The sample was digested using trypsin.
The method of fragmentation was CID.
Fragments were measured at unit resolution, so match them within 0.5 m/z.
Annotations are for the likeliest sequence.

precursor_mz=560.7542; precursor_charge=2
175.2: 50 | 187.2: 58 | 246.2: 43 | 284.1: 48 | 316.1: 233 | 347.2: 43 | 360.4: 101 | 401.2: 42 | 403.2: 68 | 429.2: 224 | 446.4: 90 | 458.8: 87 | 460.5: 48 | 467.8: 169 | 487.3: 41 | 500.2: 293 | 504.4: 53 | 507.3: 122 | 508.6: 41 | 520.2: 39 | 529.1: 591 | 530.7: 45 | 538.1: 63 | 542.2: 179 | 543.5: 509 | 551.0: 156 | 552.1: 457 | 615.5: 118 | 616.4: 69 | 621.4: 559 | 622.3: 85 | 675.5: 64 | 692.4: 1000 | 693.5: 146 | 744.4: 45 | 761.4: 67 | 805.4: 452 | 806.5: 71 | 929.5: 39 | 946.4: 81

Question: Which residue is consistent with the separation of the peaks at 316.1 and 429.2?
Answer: Gap 113.1: leucine or isoleucine (L/I), residue mass 113.1.

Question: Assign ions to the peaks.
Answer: 175.2 [y1] | 187.2 [b2] | 246.2 [y2] | 316.1 [b3] | 360.4 [y3] | 401.2 [a4] | 403.2 [y7++] | 429.2 [b4] | 458.8 [y8-H2O++] | 467.8 [y8++] | 500.2 [b5] | 507.3 [y4] | 552.1 [p-H2O++] | 621.4 [y5] | 622.3 [y5 13C] | 675.5 [y6-NH3] | 692.4 [y6] | 693.5 [y6 13C] | 744.4 [b7-NH3] | 761.4 [b7] | 805.4 [y7] | 806.5 [y7 13C] | 929.5 [b9-NH3] | 946.4 [b9]

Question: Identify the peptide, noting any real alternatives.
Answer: DAEIANM[+15.9949]NAR
Estimated confidence: 0.99
Other contenders: none

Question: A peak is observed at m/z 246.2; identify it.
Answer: m/z 246.2 corresponds to y2, i.e. the last 2 residues (AR), charge 1+.